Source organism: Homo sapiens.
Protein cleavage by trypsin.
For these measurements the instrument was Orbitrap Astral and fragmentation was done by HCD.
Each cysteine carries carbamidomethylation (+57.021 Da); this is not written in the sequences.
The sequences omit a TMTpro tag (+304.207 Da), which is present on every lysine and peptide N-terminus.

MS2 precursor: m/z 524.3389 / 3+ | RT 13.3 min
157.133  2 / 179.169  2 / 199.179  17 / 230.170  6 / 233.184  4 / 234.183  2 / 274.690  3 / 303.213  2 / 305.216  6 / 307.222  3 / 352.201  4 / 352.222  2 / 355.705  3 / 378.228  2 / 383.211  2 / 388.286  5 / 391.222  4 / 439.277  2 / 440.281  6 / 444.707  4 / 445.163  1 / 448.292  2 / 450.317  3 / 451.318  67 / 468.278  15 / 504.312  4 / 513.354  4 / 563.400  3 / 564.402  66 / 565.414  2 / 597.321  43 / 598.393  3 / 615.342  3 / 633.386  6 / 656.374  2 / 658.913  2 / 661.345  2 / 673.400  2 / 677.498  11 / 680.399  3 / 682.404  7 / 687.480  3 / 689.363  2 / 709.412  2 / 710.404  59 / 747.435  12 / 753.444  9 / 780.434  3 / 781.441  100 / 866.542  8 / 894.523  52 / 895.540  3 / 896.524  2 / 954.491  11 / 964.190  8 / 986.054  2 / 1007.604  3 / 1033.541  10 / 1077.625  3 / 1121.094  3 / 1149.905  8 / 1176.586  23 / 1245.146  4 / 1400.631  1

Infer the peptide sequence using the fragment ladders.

With m/z 524.3389 and charge 3+, the precursor has a neutral mass of 1569.995 Da.

b series read N-terminus first; origin at a proton (1.007):
b1 468.278: +467.271 = Y with the terminal +304.21
b2 597.321: +129.043 = E
b3 710.404: +113.083 = L/I
b4 781.441: +71.037 = A
b5 894.523: +113.082 = L/I
b6 1007.604: +113.081 = L/I
Subtracting water and the last b ion from MH+: 545.39 = maybe K(+304.21) + L/I; order not shown

The steps fix YELALL[545.39 Da], where a mass stands for residues that they leave open. L stands for leucine or isoleucine, which have the same mass.

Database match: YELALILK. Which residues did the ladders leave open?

LK(tmtpro) accounts for the 545.39 gap (calc. 545.386).
Whole peptide: calculated 1569.999 Da, measured 1569.995.

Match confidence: secure
Identified fragments: 451.318 y1, 564.402 y2, 468.278 b1, 597.321 b2, 710.404 b3, 781.441 b4, 894.523 b5, 1007.604 b6, 440.281 a1, 682.404 a3, 753.444 a4, 305.216 whole tag